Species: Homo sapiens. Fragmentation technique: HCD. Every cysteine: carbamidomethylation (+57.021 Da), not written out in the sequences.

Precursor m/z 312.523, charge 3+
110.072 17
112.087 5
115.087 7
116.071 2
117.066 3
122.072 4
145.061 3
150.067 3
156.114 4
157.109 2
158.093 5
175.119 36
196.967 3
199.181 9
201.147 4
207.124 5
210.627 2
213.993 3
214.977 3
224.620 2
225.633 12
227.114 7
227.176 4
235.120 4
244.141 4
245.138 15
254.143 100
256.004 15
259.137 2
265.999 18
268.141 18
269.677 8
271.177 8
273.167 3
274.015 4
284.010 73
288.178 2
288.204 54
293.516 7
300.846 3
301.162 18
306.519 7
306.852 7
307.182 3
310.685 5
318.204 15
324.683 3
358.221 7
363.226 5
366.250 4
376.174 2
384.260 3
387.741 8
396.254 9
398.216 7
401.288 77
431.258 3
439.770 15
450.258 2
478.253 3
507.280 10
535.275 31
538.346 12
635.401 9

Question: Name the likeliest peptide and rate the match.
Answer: GSRPHLIR
Certainty: 99%

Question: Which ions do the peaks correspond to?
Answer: 175.119 (y1), 288.204 (y2), 401.288 (y3), 201.147 (y3^2), 538.346 (y4), 269.677 (y4^2), 635.401 (y5), 318.204 (y5^2), 396.254 (y6^2), 439.770 (y7^2), 293.516 (y7^3), 145.061 (b2), 301.162 (b3), 398.216 (b4), 535.275 (b5), 268.141 (b5^2), 324.683 (b6^2), 157.109 (y1-18), 158.093 (y1-17), 271.177 (y2-17), 384.260 (y3-17), 387.741 (y6-17^2), 431.258 (y7-17^2), 259.137 (b5-18^2), 117.066 (a2), 273.167 (a3), 507.280 (a5), 306.519 (prec-18^3), 199.181 (LI-28 internal), 207.124 (PH-28 internal), 227.176 (LI internal), 235.120 (PH internal), 244.141 (SR internal), 478.253 (SRPH internal), 110.072 (imm H), 112.087 (imm R-17), 306.852 (prec-18^3 iso1)